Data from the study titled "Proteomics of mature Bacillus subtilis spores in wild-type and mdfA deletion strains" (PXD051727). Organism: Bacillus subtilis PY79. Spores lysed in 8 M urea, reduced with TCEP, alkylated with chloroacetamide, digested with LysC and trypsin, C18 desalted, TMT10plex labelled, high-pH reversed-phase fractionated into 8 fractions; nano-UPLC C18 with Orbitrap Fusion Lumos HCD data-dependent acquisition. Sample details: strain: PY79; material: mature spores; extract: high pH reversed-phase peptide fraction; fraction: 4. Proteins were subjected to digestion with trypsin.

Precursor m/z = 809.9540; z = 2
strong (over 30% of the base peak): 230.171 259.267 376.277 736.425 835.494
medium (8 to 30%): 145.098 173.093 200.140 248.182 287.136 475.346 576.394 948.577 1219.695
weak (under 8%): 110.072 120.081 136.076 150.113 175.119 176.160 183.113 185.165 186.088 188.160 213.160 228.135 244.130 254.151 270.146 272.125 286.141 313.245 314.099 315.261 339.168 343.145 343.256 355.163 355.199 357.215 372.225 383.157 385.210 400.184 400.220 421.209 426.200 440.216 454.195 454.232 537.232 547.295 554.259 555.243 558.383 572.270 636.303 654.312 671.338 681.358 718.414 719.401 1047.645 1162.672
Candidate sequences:
  TANIGDVIVC(cam)TVK(tmt)	0.99
Mods: carbamidomethylation on C10 and a TMT 6/10/11-plex tag on K13 | Calculated monoisotopic mass: 1617.8963 Da | Bond coverage: 11 of 12 | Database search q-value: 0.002 | Neutral mass: 1617.893 Da
Peak identities: 145.098 is a2 | 173.093 is b2 | 185.165 is int. VI-CO | 186.088 is int. AN | 200.140 is int. NI-CO | 213.160 is int. VI | 228.135 is int. NI | 230.171 is intact tag | 272.125 is int. GDV | 286.141 is int. IGD | 287.136 is b3 | 372.225 is a4 | 376.277 is y1 | 385.210 is int. IGDV | 400.184 is int. NIGD | 400.220 is b4 | 440.216 is b5-NH3 | 475.346 is y2 | 554.259 is b6-H2O | 555.243 is b6-NH3 | 558.383 is y3-H2O | 572.270 is b6 | 576.394 is y3 | 654.312 is b7-NH3 | 671.338 is b7 | 718.414 is y4-H2O | 719.401 is y4-NH3 | 736.425 is y4 | 835.494 is y5 | 948.577 is y6 | 1047.645 is y7 | 1162.672 is y8 | 1219.695 is y9